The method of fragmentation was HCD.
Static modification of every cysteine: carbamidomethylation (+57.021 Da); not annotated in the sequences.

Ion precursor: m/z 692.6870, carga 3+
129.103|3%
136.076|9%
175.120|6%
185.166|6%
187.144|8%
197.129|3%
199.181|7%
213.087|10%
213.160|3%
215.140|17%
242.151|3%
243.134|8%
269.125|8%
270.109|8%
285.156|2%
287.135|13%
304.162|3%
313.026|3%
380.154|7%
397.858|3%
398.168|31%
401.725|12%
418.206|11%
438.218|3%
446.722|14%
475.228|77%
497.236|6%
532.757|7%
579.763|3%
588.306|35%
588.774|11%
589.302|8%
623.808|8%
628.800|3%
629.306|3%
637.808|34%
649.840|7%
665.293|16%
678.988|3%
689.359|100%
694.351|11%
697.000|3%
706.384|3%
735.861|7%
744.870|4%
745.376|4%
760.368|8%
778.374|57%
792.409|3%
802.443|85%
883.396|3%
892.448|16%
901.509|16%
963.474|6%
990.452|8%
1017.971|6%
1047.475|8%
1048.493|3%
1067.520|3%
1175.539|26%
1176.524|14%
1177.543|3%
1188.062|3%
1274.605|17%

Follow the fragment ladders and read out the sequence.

At charge 3+, a precursor m/z of 692.6870 gives a neutral mass of 2075.039 Da.

y series from the C-terminal end, starting value H2O + H+ (19.018):
y1 175.120: +156.102 = R
y2 304.162: +129.042 = E
y3 418.206: +114.044 = N
y4 475.228: +57.022 = G
y5 588.306: +113.078 = L/I
y6 689.359: +101.053 = T
y7 802.443: +113.084 = L/I
y8 901.509: +99.066 = V
What remains between the final y ion and the whole peptide (MH+)? 1174.54 = a stretch of undetermined residues

Beginning at a proton (1.007), read the b ions from the N-terminus:
b(n) 665.293: +664.286 = a stretch of undetermined residues
b(n) 778.374: +113.081 = L/I
b(n) 990.452: +212.078 = perhaps D + P (order unknown)
b(n) 1047.475: +57.023 = G
b(n) 1175.539: +128.064 = Q
b(n) 1274.605: +99.066 = V

What the steps support is [664.286 Da]L[212.078 Da]GQVLTLGNER; they leave the rest open. Read L as L or I.

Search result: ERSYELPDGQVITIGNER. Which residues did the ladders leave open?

Gap 664.286 -> ERSYE (664.282)
Gap 212.078 -> PD (212.080)
Calculated mass 2075.028 Da; observed 2075.039 Da.

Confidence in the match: almost certain, 99%
Interpreted peaks:
175.120	y1
304.162	y2
418.206	y3
475.228	y4
588.306	y5
689.359	y6
802.443	y7
401.725	y7 2+
901.509	y8
649.840	y12 2+
706.384	y13 2+
665.293	b5
778.374	b6
438.218	b7 2+
990.452	b8
1047.475	b9
1175.539	b10
1274.605	b11
637.808	b11 2+
694.351	b12 2+
744.870	b13 2+
287.135	y2-NH3
269.125	b2-NH3
760.368	b6-H2O
579.763	b10-NH3 2+
628.800	b11-H2O 2+
735.861	b13-H2O 2+
792.409	b14-H2O 2+
185.166	internal-VI-CO
187.144	internal-IT-CO
197.129	internal-IT-H2O
213.087	internal-PD
213.160	internal-VI
215.140	internal-IT
243.134	internal-EL
270.109	internal-PDG
285.156	internal-GQV
398.168	internal-PDGQ
497.236	internal-PDGQV
136.076	Imm-Y
629.306	b11-H2O 2+ M+1
745.376	b13 2+ M+1